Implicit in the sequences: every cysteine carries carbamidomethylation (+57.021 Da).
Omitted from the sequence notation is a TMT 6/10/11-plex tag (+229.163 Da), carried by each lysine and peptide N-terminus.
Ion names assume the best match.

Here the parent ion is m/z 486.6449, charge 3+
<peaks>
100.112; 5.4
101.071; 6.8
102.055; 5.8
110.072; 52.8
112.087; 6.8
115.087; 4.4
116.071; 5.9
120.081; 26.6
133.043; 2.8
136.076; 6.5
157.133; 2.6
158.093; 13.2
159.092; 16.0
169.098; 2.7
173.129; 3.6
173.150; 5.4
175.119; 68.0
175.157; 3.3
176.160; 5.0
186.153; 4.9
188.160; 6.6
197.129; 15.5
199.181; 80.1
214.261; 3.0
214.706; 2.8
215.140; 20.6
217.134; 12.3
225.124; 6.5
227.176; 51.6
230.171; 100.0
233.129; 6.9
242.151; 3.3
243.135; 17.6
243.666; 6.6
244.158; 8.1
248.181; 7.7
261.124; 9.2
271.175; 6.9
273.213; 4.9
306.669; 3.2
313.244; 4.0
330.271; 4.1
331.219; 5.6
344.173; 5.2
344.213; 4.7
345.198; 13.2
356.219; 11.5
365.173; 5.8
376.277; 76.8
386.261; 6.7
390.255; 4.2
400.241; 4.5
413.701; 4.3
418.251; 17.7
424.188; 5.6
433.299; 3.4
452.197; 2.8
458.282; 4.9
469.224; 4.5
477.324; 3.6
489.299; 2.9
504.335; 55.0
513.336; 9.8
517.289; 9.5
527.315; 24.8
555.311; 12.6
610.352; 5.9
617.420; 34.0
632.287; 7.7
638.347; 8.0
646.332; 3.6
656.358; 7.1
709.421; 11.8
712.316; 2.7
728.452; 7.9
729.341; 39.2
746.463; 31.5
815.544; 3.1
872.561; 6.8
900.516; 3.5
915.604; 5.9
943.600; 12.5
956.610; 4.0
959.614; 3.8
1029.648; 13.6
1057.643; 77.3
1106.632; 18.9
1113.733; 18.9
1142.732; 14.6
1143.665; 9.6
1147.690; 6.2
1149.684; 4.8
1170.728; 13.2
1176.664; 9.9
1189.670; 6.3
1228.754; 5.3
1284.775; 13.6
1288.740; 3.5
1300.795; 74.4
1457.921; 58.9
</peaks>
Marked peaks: 175.12 [y1]; 1113.73 [y8]; 345.20 [b1]; 458.28 [b2]; 815.54 [b3]; 872.56 [b4]; 943.60 [b5]; 1057.64 [b6]; 1170.73 [b7]; 158.09 [y1-NH3]; 271.18 [y2-NH3]; 915.60 [a5]; 1029.65 [a6]; 1142.73 [a7]; 1457.92 [p]; 112.09 [imm(R-NH3)]; 230.17 [intact tag]
Proposed sequence: DIKGANILR
Conf.: very high
PTMs: only the fixed ones; Calculated mass: 1456.9131 Da; Precursor error: -0.2 ppm; Bond coverage: 8 of 8; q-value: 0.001; Order taken from the database: none

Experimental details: The analysed material came from Homo sapiens. Sample conditions: strain: iPSC line with NKX2-1 GFP and SFTPC tdTomato reporters; material: iPSC-derived alveolar epithelial type 2 cells; genotype: doxycycline-inducible KRAS G12D in AAVS1; extract: whole proteome; tmt mix: doxycycline vs vehicle. The protease used was trypsin. The instrument in this experiment was Q Exactive HF-X. The software merged each recognised isotope cluster into one peak at charge 1.